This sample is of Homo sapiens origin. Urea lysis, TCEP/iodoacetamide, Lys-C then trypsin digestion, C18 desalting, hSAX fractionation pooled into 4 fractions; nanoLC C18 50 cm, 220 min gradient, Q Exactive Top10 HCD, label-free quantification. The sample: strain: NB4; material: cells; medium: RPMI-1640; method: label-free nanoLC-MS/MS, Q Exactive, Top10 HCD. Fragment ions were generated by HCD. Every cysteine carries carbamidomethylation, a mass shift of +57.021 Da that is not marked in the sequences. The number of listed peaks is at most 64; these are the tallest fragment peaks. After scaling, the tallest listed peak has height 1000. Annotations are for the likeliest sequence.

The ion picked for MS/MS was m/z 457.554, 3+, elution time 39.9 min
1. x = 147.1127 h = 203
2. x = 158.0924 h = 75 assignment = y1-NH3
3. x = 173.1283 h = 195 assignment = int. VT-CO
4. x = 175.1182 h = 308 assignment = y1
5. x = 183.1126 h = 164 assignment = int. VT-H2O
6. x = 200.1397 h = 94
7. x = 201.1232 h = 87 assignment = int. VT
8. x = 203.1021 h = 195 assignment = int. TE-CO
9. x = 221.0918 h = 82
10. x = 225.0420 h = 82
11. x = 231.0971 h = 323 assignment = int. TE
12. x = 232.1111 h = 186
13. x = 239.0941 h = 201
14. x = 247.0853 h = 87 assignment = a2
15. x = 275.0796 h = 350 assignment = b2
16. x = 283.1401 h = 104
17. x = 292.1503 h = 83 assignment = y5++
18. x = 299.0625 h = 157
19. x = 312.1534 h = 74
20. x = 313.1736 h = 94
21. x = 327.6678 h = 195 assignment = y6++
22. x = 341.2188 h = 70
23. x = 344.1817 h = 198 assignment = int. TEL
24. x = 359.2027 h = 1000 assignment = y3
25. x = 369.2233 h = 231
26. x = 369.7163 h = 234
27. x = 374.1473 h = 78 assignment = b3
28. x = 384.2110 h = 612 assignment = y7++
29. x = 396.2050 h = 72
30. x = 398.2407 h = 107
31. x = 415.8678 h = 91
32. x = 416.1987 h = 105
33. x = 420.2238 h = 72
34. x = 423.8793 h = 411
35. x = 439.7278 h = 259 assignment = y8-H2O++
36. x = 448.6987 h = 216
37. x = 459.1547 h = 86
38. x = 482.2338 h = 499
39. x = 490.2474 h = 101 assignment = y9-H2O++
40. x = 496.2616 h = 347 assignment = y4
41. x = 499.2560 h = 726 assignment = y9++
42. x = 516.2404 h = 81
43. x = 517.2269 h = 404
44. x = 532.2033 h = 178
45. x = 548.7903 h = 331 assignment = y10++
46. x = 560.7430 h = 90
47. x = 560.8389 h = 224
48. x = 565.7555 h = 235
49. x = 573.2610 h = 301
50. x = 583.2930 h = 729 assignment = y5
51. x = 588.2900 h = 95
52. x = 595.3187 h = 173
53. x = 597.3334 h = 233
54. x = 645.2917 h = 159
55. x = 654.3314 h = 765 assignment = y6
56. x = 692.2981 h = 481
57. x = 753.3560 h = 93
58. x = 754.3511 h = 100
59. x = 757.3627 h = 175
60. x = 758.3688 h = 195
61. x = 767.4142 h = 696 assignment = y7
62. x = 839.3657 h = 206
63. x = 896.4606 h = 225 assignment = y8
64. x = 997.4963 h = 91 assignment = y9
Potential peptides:
- NCVTELASHPSR (near certain)
Modifications: only the fixed ones; Molecular formula: C55H91N19O20S; Calculated monoisotopic mass: 1369.6408 Da; Share of listed intensity explained: 54%; Cleavages seen: 9 of 11